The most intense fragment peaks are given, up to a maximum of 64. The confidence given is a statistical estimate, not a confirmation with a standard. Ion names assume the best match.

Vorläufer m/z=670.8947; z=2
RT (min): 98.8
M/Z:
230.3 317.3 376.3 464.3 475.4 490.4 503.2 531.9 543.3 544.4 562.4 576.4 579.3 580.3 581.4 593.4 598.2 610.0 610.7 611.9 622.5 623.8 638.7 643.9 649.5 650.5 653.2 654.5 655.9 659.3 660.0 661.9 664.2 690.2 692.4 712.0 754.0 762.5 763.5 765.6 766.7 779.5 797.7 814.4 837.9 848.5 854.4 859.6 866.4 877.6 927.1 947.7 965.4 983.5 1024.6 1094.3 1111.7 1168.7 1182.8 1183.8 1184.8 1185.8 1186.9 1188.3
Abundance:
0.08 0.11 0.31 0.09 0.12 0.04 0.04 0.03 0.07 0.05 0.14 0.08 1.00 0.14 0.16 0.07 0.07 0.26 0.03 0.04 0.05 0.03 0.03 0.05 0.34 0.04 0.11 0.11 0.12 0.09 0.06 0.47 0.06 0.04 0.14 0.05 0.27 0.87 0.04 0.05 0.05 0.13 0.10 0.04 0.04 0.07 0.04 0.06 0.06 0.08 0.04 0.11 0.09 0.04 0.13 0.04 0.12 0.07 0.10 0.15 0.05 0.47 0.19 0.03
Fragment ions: [(376.3, "y1"), (464.3, "b2"), (475.4, "y2"), (562.4, "y3"), (579.3, "b3"), (580.3, "b3 M+1"), (649.5, "y4"), (650.5, "y4 M+1"), (661.9, "parent-H2O^2"), (692.4, "b4"), (762.5, "y5"), (763.5, "y5 M+1"), (779.5, "b5"), (848.5, "b6-H2O"), (859.6, "y6-H2O"), (866.4, "b6"), (877.6, "y6"), (965.4, "b7")]
Top hit: (tmt)-YADISSVK(tmt)
Est. probability: 99%
Mods: a TMT 6/10/11-plex tag on the N-terminus and a TMT 6/10/11-plex tag on K8 | Molecular formula: C55[13C]8H103N11[15N]2O18 | Theoretical neutral mass: 1339.7753 Da | Bonds covered: 6 of 7 | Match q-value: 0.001 | From protein: F-box domain-containing protein (PAPYR_3107, A0ABQ8UNU6) | Protein positions: 16-23 | Species: Paratrimastix pyriformis | Neutral mass: 1339.775 Da | Residues the ladder does not order: Y1-A2

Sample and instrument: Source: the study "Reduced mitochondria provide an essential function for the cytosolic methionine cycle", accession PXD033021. Material from Paratrimastix pyriformis was analysed. Recorded for this sample: material: cells; tmt channels: differential centrifugation subcellular fractions (LOPIT). The digestion used trypsin. Setup: Orbitrap Fusion, CID. MS2 resolution: low (0.5 m/z tolerance).